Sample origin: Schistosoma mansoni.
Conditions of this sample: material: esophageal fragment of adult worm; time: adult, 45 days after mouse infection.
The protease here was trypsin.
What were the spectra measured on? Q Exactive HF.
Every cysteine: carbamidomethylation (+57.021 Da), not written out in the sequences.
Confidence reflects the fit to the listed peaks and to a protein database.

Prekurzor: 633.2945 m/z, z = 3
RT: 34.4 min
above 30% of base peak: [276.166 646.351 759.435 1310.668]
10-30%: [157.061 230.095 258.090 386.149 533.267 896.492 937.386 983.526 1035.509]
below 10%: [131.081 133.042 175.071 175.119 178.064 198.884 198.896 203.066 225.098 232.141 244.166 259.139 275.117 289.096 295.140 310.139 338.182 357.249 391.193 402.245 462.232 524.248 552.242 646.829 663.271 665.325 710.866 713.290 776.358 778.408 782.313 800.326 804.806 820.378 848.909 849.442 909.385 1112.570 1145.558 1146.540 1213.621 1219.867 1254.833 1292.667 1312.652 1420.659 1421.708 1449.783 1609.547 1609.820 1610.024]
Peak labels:
y1 175.119
y2 276.166
y3 391.193
y4 462.232
y5 533.267
y6 646.351
y7 759.435
y8 896.492
y9 983.526
y10 1112.570
y11 1213.621
y12 1310.668
b2 203.066
y2-NH3 259.139
y12-H2O 1292.667
y12-H2O²⁺ 646.829
y13-NH3 1421.708
y13-H2O²⁺ 710.866
a2 175.071
internal-SH 225.098
internal-PC-CO 230.095
internal-PC 258.090
internal-CQ 289.096
internal-SHL 338.182
internal-PCQ 386.149
internal-PTESH 552.242
internal-PTESHL 665.325
internal-PCQPTE 713.290
Imm-C(cam) 133.042
Call: SDPCQPTESHLIAADTR
Estimated probability: 0.99
Modified residues: only the fixed ones
Chemical formula: C77H124N24O30S
Theoretical neutral mass: 1896.8636 Da
Mass error: -1.0 ppm
Share of listed intensity explained: 77%